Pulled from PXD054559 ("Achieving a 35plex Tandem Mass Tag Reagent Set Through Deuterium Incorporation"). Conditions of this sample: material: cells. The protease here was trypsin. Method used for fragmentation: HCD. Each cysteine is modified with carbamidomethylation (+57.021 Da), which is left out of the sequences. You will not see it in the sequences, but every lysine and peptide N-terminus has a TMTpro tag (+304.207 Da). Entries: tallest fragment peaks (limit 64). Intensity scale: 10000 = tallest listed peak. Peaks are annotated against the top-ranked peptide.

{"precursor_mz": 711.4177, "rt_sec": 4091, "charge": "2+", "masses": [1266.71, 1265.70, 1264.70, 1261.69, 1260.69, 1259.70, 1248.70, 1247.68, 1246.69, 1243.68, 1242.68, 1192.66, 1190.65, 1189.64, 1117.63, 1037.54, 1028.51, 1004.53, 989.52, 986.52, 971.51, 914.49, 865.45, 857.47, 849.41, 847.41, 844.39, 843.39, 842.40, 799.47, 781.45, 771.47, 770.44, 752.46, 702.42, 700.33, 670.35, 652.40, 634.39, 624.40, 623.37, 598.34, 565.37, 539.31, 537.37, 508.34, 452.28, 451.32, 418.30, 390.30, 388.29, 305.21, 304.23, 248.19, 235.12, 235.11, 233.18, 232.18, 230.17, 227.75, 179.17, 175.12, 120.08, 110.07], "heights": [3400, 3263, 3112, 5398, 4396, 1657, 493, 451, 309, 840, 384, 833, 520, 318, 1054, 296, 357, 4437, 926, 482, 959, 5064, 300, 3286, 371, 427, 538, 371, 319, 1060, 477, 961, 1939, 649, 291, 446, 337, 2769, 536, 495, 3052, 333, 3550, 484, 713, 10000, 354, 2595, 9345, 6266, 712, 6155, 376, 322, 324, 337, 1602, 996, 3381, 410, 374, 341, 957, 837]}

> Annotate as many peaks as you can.
  451.32 y1
  508.34 y2
  623.37 y3
  770.44 y4
  857.47 y5
  1004.53 y6
  418.30 b1
  565.37 b2
  652.40 b3
  799.47 b4
  914.49 b5
  971.51 b6
  986.52 y6-H2O
  634.39 b3-H2O
  781.45 b4-H2O
  390.30 a1
  537.37 a2
  624.40 a3
  771.47 a4
  702.42 precursor-H2O²⁺
  235.11 int. FS
  120.08 imm(F)
  305.21 cleaved tag

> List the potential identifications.
  IFSFDGK (99%)

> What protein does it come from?
Collagen alpha-1(XVIII) chain (COL18A1, P39060), residues 1671 to 1677.